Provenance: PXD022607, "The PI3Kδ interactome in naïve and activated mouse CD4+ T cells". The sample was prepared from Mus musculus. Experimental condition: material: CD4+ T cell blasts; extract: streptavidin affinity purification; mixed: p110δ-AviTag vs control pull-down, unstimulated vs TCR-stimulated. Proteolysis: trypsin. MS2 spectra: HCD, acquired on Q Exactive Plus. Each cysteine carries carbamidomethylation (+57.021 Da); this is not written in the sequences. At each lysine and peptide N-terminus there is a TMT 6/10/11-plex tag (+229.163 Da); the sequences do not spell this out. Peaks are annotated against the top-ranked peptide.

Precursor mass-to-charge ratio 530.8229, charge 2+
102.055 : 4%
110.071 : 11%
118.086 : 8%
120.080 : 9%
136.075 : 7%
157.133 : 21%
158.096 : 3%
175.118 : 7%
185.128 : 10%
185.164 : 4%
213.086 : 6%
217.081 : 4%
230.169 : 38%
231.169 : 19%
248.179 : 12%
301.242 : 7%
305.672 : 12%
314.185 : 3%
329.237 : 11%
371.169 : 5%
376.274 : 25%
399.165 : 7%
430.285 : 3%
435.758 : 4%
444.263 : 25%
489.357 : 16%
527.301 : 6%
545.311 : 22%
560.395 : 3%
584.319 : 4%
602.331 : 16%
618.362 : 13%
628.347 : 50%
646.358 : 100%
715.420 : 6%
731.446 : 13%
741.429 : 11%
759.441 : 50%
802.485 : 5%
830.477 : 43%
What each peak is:
118.086,y1
231.169,y2
329.237,b1
444.263,b2
545.311,b3
646.358,b4
759.441,b5
830.477,b6
527.301,b3-H2O
628.347,b4-H2O
741.429,b5-H2O
301.242,a1
618.362,a4
731.446,a5
802.485,a6
157.133,int IA-CO
185.128,int IA
217.081,int DT
230.169,cleaved tag
Interpretation: VDTTIALV
P(correct): 99%
Intensity explained: 73%; Backbone bonds with an ion: 7 of 7; Taxon: Mus musculus; Neutral mass: 1059.631 Da